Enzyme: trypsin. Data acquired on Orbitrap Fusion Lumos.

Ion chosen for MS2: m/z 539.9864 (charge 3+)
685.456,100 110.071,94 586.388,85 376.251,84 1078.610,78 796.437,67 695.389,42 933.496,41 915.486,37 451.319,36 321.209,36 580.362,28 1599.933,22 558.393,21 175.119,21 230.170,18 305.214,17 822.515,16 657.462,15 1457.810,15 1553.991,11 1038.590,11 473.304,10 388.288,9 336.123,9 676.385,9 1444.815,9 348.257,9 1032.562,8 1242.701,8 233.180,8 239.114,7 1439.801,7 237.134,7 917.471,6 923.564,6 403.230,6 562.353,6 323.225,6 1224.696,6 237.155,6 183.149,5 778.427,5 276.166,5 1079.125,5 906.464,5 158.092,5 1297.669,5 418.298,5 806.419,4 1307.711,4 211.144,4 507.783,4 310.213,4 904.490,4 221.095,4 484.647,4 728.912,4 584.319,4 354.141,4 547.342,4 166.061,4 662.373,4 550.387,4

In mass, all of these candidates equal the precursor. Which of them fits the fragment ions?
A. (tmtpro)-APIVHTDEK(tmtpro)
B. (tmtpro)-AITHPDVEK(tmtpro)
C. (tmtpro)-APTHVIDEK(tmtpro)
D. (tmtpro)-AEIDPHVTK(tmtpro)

Selected: A, (tmtpro)-APIVHTDEK(tmtpro).

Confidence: firm
Ion assignments: 110.071 is H immonium, 183.149 is int PI-CO, 211.144 is int PI, 237.134 is int VH, 239.114 is int HT, 305.214 is cleaved tag, 310.213 is int PIV, 348.257 is a1+, 354.141 is int HTD, 376.251 is b1+, 451.319 is y1+, 473.304 is b2+, 507.783 is y6-H2O++, 558.393 is a3+, 562.353 is y2-H2O+, 580.362 is y2+, 584.319 is b8++, 586.388 is b3+, 657.462 is a4+, 685.456 is b4+, 695.389 is y3+, 778.427 is y4-H2O+, 796.437 is y4+, 822.515 is b5+, 915.486 is y5-H2O+, 923.564 is b6+, 933.496 is y5+, 1032.562 is y6+, 1038.590 is b7+, 1224.696 is y8-H2O+, 1242.701 is y8+